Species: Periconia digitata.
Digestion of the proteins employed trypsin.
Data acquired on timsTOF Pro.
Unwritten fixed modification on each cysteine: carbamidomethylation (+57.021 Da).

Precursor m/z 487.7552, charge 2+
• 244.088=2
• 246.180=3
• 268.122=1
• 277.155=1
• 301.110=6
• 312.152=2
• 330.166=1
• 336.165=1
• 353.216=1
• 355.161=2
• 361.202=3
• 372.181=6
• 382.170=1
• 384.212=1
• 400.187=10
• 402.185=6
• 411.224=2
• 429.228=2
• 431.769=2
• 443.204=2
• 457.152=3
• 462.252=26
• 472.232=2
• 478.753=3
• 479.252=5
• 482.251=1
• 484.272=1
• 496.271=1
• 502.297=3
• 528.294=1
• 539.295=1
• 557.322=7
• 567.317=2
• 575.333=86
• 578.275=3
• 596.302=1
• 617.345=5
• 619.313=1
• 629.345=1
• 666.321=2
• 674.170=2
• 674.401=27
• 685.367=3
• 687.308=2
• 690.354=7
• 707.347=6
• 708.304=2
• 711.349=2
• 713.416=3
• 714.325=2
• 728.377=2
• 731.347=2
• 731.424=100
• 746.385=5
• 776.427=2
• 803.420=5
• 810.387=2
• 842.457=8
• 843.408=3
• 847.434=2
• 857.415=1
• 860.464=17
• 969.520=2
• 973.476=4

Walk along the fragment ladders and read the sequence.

The precursor m/z of 487.7552 at charge 2+ translates to a neutral mass of 973.496 Da.

For the y series, read from the C-terminus and start from water plus a proton (19.018):
y2 246.180: +227.162 = maybe K + V; order not shown
y3 361.202: +115.022 = D
y4 462.252: +101.050 = T
y5 575.333: +113.081 = L/I
y6 674.401: +99.068 = V
y7 731.424: +57.023 = G
y8 860.464: +129.040 = E
Taking the last y ion from MH+ leaves 114.04 = a mass that would fit N, or G + G

b fragments, read from the N-terminus, starting with one proton (1.007):
b? 244.088: +243.081 = maybe D + Q, or E + N; order not shown
b? 301.110: +57.022 = G
b? 400.187: +99.077 = V

Result: <114.04>EGVLTD<227.162>, incomplete where a mass is shown. L is written for L/I.

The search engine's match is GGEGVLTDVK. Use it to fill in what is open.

- GG: calculated 114.043, observed 114.04
- VK: calculated 227.163, observed 227.162
Its calculated mass is 973.508 Da, and the precursor gives 973.496.

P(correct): 99%
Peak identities:
246.180: y2
361.202: y3
462.252: y4
575.333: y5
674.401: y6
731.424: y7
860.464: y8
244.088: b3
301.110: b4
400.187: b5
557.322: y5-H2O
713.416: y7-H2O
842.457: y8-H2O
382.170: b5-H2O
596.302: b7-H2O
810.387: b9-H2O
372.181: a5
478.753: precursor-H2O++
479.252: precursor-NH3++
429.228: internal-VLTD